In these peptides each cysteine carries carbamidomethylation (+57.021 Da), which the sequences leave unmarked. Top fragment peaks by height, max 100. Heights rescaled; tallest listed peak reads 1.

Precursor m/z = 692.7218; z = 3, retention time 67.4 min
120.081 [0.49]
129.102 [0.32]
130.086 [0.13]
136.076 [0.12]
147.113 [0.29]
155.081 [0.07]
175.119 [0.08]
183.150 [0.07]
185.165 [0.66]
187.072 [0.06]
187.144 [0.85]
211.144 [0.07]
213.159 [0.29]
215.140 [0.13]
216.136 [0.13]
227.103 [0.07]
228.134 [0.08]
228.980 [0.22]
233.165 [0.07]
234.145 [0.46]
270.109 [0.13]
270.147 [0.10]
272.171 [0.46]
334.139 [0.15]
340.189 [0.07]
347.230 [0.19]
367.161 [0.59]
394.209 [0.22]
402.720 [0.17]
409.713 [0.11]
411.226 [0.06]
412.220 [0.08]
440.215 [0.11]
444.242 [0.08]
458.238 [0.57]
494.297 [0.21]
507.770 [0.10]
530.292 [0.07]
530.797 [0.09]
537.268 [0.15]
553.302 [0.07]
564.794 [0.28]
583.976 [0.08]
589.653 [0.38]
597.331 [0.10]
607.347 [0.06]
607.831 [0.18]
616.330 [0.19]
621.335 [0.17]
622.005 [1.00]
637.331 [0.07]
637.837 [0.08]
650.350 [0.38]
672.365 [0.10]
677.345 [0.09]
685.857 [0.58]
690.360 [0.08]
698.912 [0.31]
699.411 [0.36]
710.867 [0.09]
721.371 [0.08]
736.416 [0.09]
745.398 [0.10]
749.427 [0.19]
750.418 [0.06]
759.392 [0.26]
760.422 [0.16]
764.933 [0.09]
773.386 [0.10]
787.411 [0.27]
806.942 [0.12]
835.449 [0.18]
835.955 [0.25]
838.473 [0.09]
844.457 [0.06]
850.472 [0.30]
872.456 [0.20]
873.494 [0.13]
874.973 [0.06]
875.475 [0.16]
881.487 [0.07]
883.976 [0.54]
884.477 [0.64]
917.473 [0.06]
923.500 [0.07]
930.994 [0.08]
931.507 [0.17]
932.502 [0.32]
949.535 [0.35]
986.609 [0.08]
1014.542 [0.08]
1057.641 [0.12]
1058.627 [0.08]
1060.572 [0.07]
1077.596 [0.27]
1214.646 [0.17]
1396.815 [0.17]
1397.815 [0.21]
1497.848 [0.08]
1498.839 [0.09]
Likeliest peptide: IVPPGN(deam)GIIHQVNLEFLSK
ID confidence: 95%
Runners-up: none
Bonds covered: 15 of 18
Annotated peaks: imm F at 120.081; y(1)-H2O+ at 129.102; y(1)-NH3+ at 130.086; y(1)+ at 147.113; a(2)+ at 185.165; b(2)+ at 213.159; y(2)-H2O+ at 216.136; y(2)+ at 234.145; internal-PGN(deam) at 270.109; y(3)+ at 347.230; internal-PPGN(deam) at 367.161; internal-PGN(deam)GI at 440.215; y(4)+ at 494.297; y(9)-H2O++ at 530.292; y(9)-H2O++ iso1 at 530.797; internal-PPGN(deam)GI at 537.268; internal-PGN(deam)GII at 553.302; y(16)+++ at 589.653; y(10)++ at 607.831; y(17)+++ at 622.005; y(6)+ at 736.416; b(8)+ at 749.427; y(14)++ at 806.942; y(15)++ at 835.449; y(15)++ iso1 at 835.955; y(7)+ at 850.472; y(16)-H2O++ at 874.973; y(16)++ at 883.976; y(16)++ iso1 at 884.477; y(17)-H2O++ at 923.500; y(17)++ at 932.502; y(8)+ at 949.535; y(9)-NH3+ at 1060.572; y(9)+ at 1077.596; y(10)+ at 1214.646; y(13)+ at 1497.848; y(13)+ iso1 at 1498.839

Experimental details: Conditions of this sample: organism: Metallosphaera javensis; material: whole cells; treatment: none (host monoculture). Enzyme used for proteolysis: trypsin. The instrument in this experiment was Orbitrap Exploris 480; ions were fragmented by HCD.